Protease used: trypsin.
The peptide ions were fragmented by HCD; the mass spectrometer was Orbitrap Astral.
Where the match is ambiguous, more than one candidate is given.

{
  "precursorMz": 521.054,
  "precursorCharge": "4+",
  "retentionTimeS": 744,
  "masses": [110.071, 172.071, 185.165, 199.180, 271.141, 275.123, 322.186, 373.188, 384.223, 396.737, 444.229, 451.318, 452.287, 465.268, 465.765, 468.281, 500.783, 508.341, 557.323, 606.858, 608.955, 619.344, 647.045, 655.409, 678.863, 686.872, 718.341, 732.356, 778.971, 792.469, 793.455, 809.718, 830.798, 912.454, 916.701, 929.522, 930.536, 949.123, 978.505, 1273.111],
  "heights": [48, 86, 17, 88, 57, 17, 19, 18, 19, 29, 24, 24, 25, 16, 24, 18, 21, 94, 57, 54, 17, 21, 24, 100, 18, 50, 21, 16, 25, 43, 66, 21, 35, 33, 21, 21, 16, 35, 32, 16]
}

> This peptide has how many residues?
16 residues long.

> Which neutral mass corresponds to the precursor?
The m/z less the proton mass (1.00728), all multiplied by 4, is 2080.187 Da.

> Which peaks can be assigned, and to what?
451.32: y1; 508.34: y2; 655.41: y3; 792.47: y4; 396.74: y4++; 929.52: y5; 465.27: y5++; 500.78: y6++; 557.32: y7++; 606.86: y8++; 686.87: y9++; 199.18: a2; 172.07: int GN; 271.14: int GNV; 275.12: int HH; 322.19: int LAH; 373.19: int LVC[+57.0215]; 384.22: int LGNV; 110.07: imm. H

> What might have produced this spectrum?
LLGNVLVC[+57.0215]VLAHHFGK[+304.2071], probability 99%

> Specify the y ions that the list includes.
y1, y2, y3, y4, y5, y6, y7, y8 and y9.

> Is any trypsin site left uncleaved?
There are none.

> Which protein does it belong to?
Hemoglobin subunit beta (HBB, P68871), residues 106 to 121.